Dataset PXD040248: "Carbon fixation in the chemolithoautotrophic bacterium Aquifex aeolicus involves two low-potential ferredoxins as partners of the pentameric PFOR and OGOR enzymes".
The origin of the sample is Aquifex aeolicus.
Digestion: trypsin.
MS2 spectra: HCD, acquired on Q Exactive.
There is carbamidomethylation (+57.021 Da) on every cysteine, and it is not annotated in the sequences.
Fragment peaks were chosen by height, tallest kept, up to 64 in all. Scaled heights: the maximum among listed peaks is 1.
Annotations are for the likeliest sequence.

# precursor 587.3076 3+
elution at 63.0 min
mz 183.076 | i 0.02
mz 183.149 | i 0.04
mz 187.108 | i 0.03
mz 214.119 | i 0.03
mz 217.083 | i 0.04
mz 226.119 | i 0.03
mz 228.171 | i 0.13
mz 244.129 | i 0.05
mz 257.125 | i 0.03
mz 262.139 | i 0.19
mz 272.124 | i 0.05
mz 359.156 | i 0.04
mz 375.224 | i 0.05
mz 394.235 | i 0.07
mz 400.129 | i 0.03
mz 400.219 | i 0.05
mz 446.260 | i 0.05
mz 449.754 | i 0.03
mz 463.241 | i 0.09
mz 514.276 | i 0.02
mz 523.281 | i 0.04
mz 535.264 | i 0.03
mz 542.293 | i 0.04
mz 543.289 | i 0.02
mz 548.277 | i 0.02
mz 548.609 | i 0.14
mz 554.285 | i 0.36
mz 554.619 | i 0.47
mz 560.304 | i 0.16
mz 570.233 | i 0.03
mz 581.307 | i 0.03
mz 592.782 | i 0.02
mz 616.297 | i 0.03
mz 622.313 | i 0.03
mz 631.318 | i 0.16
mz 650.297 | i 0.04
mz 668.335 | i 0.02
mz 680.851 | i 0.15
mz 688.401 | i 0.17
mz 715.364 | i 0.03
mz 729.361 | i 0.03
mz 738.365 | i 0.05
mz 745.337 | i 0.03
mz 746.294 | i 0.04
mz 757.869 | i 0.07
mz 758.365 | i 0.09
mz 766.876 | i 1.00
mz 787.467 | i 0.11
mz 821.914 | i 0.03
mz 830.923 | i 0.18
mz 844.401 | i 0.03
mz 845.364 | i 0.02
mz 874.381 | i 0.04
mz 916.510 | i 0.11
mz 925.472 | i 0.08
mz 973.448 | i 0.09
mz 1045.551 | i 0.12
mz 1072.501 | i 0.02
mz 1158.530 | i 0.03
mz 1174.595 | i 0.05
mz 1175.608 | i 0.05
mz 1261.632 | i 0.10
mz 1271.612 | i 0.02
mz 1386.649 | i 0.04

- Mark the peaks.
  262.139	y2
375.224	y3
446.260	y4
560.304	y5
688.401	y6
787.467	y7
394.235	y7++
916.510	y8
1045.551	y9
523.281	y9++
1174.595	y10
1261.632	y11
631.318	y11++
680.851	y12++
738.365	y13++
766.876	y14++
830.923	y15++
554.285	y15+++
228.171	b2
400.219	b4
715.364	b7
844.401	b8
973.448	b9
244.129	y2-H2O
542.293	y5-H2O
449.754	y8-H2O++
514.276	y9-H2O++
622.313	y11-H2O++
729.361	y13-H2O++
757.869	y14-H2O++
758.365	y14-NH3++
821.914	y15-H2O++
581.307	parent-H2O+++
187.108	internal VS
217.083	internal SE
272.124	internal GDV
359.156	internal GDVS
554.619	y15+++ isotope
1175.608	y10 isotope

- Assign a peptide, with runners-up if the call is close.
  VKGDVSEEEVKNALDK
Confidence: secure
Lower-ranked matches: none